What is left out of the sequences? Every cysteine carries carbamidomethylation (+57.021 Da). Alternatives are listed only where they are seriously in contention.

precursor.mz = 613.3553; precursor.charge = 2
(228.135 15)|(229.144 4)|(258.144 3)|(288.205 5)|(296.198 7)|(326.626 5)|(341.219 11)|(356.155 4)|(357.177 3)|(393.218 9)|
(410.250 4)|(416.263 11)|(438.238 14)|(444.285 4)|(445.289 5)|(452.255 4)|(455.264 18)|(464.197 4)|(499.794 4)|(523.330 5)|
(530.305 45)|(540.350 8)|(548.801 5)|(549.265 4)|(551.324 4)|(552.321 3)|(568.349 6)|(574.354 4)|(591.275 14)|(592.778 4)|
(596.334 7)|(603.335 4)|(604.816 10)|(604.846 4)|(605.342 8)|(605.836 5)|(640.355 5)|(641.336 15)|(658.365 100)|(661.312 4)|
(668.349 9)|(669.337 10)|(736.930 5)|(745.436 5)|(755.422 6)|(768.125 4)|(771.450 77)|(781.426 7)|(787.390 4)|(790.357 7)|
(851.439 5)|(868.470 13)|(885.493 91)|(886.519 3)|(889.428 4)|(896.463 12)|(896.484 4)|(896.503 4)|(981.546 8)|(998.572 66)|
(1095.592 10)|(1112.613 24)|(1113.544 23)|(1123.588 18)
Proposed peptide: INLNLQNQLR (0.99)
PTMs: none
Elemental formula: C52H92N18O16
Theoretical neutral mass: 1224.6939 Da
Explained intensity: 67%
Cleavages seen: 8 of 9
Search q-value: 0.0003
Observed mass: 1224.696 Da
Order not shown by the fragments: L9-R10
Identified fragments: y5 658.37, y7 885.49, y6 771.45, y8 998.57, y4 530.31, y9 1112.61, b4 455.26, y5-NH3 641.34, b2 228.14, b4-NH3 438.24, y7-NH3 868.47, y3 416.26, b3 341.22, y9-NH3 1095.59, y8-NH3 981.55, a5 540.35, b5 568.35, y2 288.21, precursor-NH3++ 604.85, b5-NH3 551.32, y8++ 499.79

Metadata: Taxonomy: Adineta vaga. Sample details: material: whole animal soluble protein extract. The proteins were cleaved with trypsin. Instrument = timsTOF Pro.